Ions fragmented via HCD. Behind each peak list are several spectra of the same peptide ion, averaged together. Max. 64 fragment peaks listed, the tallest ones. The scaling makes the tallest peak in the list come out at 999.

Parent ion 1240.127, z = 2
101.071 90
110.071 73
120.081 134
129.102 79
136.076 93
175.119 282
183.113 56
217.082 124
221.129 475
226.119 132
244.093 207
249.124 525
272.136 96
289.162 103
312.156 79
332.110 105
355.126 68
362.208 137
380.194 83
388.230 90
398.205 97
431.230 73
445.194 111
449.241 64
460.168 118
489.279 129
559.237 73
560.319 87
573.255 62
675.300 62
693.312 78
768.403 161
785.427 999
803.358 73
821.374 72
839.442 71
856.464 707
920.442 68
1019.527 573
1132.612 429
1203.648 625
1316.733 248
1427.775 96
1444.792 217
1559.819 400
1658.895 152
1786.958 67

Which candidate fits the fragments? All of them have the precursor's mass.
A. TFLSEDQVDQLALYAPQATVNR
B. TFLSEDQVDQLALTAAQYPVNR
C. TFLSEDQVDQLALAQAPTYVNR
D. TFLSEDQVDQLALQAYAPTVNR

A fits best. Ion matches (b and y): 21 for A, 17 for B, 17 for C and 18 for D.

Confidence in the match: firm, 99%
Fragment annotation: Q immonium (101.071), F immonium (120.081), Y immonium (136.076), y1 (175.119), SE internal (217.082), a2 (221.129), PQ internal (226.119), DQ internal (244.093), b2 (249.124), y2-NH3 (272.136), y2 (289.162), SED internal (332.110), b3 (362.208), y3 (388.230), PQAT internal (398.205), b4-H2O (431.230), LSED internal (445.194), b4 (449.241), SEDQ internal (460.168), y4 (489.279), y5 (560.319), b6-H2O (675.300), b6 (693.312), y7-NH3 (768.403), y7 (785.427), b7-H2O (803.358), b7 (821.374), y8-NH3 (839.442), y8 (856.464), b8 (920.442), y9 (1019.527), y10 (1132.612), y11 (1203.648), y12 (1316.733), y13-NH3 (1427.775), y13 (1444.792), y14 (1559.819), y15 (1658.895), y16 (1786.958)